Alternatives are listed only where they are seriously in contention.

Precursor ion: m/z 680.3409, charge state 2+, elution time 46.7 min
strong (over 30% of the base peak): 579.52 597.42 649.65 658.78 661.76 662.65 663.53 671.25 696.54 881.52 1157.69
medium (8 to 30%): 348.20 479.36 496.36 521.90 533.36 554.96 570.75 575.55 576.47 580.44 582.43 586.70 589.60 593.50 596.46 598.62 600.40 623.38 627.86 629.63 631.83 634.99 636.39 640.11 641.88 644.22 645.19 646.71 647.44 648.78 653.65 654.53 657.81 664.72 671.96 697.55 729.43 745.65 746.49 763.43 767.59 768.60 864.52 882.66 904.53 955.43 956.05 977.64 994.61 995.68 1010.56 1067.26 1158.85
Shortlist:
#1 TTYLNAVTGYEK (prob. 99%)
Theoretical neutral mass: 1358.6718 Da | Intensity explained: 46% | Bond coverage: 7 of 11 | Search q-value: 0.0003 | Protein's organism: Butyrivibrio fibrisolvens | Precursor neutral mass: 1358.667 Da
Annotated peaks:
ion	m/z
y8	881.52
prec-18(2+)	671.25
y5	597.42
y10(2+)	579.52
y10	1157.69
y6	696.54
y4	496.36
y7	767.59
y9	994.61
b8	864.52
b3-18	348.20
y10 13C	1158.85
b7-17	746.49
y8 13C	882.66
b7	763.43
b5-17	576.47
b5	593.50
y6 13C	697.55
b4	479.36
y7 13C	768.60
y9-17	977.64
b9-17	904.53
b6-17	647.44

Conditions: Peptides were produced with trypsin as the protease. These are CID spectra. Fragment tolerance: 0.5 m/z.